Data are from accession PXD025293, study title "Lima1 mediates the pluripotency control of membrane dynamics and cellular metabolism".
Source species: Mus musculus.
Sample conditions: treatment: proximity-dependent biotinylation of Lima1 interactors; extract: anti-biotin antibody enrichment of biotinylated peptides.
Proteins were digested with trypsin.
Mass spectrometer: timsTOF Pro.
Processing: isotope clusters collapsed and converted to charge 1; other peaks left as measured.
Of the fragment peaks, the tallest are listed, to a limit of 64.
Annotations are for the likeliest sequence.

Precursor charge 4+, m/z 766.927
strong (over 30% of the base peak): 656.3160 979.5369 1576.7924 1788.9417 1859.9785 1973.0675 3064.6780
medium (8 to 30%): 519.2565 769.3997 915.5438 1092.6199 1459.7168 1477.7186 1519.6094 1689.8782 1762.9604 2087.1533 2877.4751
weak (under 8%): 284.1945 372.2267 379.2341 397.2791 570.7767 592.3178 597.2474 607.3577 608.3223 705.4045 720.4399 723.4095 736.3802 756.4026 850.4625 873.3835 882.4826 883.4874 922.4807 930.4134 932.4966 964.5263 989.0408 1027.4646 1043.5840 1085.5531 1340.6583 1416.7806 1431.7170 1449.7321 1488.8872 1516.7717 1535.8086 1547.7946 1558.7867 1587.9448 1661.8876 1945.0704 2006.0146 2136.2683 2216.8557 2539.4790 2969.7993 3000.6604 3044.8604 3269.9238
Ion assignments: y3 +QPK = 372.23; y4 +M(ox) = 519.26; y5 +H = 656.32; y6 +I = 769.40; y7 +L = 882.48; y8 +P = 979.54; y9 +L = 1092.62; y13 = 1488.89; y14 +V = 1587.94; y23 = 2539.48; b5 = 597.25; b7 +YL = 873.38; b8 +G = 930.41; b9 +P = 1027.46; b10^2 +L = 570.78; b12 +LS = 1340.66; b13 +H = 1477.72; b14 +V = 1576.79; b15 +I = 1689.88; b16 +V = 1788.94; b17 +A = 1859.98; b18 +L = 1973.07; b19^2 +L = 1043.58; y5-CH4SO = 592.32; y6-CH4SO = 705.40; y8-CH4SO = 915.54; b13-H2O = 1459.72; b14-H2O = 1558.79; a13 = 1449.73; a15 = 1661.89; a18 = 1945.07; p = 3064.68; int. IVA = 284.19; int. IVAL = 397.28; int. PLIHM(ox) = 608.32; int. PLIHM(ox)Q = 736.38
Sequence: C(cam)LDHAYLGPLLSHVIVALLPLIHM(ox)QPK, 0.99
Modified residues: carbamidomethylation on C1 and oxidation on M24 | Formula: C142H230N36O35S2 | Explained intensity: 82% | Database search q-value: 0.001 | Neutral mass: 3063.679 Da